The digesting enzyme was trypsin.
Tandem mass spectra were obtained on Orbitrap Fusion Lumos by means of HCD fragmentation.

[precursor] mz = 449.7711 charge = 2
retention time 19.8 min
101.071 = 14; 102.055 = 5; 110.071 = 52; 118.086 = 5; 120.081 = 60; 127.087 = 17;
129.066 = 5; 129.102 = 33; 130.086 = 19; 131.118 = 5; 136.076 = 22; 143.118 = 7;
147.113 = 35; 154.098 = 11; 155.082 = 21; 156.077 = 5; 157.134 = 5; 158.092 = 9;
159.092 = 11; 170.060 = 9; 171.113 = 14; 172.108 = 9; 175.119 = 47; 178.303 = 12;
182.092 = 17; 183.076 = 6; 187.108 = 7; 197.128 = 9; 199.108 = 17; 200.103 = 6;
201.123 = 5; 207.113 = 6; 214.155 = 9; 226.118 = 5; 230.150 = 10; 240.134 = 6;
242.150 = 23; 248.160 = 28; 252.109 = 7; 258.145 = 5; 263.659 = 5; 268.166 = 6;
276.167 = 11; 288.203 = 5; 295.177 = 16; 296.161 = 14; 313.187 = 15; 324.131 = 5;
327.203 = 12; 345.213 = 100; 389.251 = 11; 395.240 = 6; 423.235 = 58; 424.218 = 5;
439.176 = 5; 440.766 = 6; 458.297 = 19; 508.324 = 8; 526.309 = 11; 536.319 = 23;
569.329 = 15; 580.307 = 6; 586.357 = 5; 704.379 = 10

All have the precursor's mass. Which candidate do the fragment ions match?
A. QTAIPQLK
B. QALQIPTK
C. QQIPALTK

B fits best.

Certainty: secure
Peak identities:
* 345.213 = y(3)+
* 423.235 = b(4)-H2O+
* 147.113 = y(1)+
* 129.102 = y(1)-H2O+
* 248.160 = y(2)+
* 242.150 = internal LQ
* 536.319 = b(5)-H2O+
* 458.297 = y(4)+
* 130.086 = y(1)-NH3+
* 182.092 = b(2)-H2O+
* 199.108 = internal PT
* 295.177 = b(3)-H2O+
* 569.329 = y(5)-NH3+
* 313.187 = b(3)+
* 171.113 = internal PT-CO
* 296.161 = b(3)-NH3+
* 101.071 = a(1)+
* 327.203 = y(3)-H2O+
* 230.150 = y(2)-H2O+
* 172.108 = a(2)+
* 214.155 = internal LQ-CO
* 200.103 = b(2)+
* 440.766 = precursor-H2O++
* 183.076 = b(2)-NH3+
* 424.218 = b(4)-NH3+
* 586.357 = y(5)+